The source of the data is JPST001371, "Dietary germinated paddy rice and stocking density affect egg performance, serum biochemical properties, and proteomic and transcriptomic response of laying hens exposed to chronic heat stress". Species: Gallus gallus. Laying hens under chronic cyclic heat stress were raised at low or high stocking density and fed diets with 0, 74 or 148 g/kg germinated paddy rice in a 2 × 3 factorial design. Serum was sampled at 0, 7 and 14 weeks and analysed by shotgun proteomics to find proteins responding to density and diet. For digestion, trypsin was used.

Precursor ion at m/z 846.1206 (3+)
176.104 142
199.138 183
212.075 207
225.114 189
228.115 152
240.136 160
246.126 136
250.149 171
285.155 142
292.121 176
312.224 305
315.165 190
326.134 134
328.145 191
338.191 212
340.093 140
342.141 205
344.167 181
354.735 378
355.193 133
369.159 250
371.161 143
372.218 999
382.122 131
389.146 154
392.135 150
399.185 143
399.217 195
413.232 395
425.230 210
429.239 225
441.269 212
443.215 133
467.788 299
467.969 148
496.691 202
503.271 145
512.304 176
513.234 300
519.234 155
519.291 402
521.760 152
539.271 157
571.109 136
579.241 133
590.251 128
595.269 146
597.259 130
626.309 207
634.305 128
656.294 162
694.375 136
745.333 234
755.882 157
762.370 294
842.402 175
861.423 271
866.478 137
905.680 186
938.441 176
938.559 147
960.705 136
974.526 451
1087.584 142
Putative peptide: VVLEAPGLSAPTEANILVQDFPQK, probability 0.99
Modifications: none
Formula: C115H186N28O36
Monoisotopic mass: 2535.3585 Da
Precursor mass error: -7.3 ppm
Explained intensity: 38%
Backbone bonds with an ion: 12 of 23
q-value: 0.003
Residues the ladder does not order: P6-S9, A10-N15, P22-K24
Peak labels:
176.104 142 ?
199.138 183 b2
212.075 207 ?
225.114 189 ?
228.115 152 ?
240.136 160 ?
246.126 136 ?
250.149 171 ?
285.155 142 ?
292.121 176 ?
312.224 305 b3
315.165 190 ?
326.134 134 ?
328.145 191 int. PTE
338.191 212 ?
340.093 140 ?
342.141 205 ?
344.167 181 ?
354.735 378 ?
355.193 133 y3-17
369.159 250 ?
371.161 143 ?
372.218 999 y3
382.122 131 ?
389.146 154 ?
392.135 150 ?
399.185 143 int. APTE
399.217 195 ?
413.232 395 int. VLEA
425.230 210 ?
429.239 225 ?
441.269 212 b4
443.215 133 ?
467.788 299 ?
467.969 148 ?
496.691 202 ?
503.271 145 ?
512.304 176 b5
513.234 300 ?
519.234 155 ?
519.291 402 y4
521.760 152 ?
539.271 157 ?
571.109 136 ?
579.241 133 ?
590.251 128 ?
595.269 146 ?
597.259 130 ?
626.309 207 int. PTEANI
634.305 128 y5
656.294 162 ?
694.375 136 ?
745.333 234 y6-17
755.882 157 ?
762.370 294 y6
842.402 175 ?
861.423 271 y7
866.478 137 b9
905.680 186 ?
938.441 176 ?
938.559 147 ?
960.705 136 ?
974.526 451 y8
1087.584 142 y9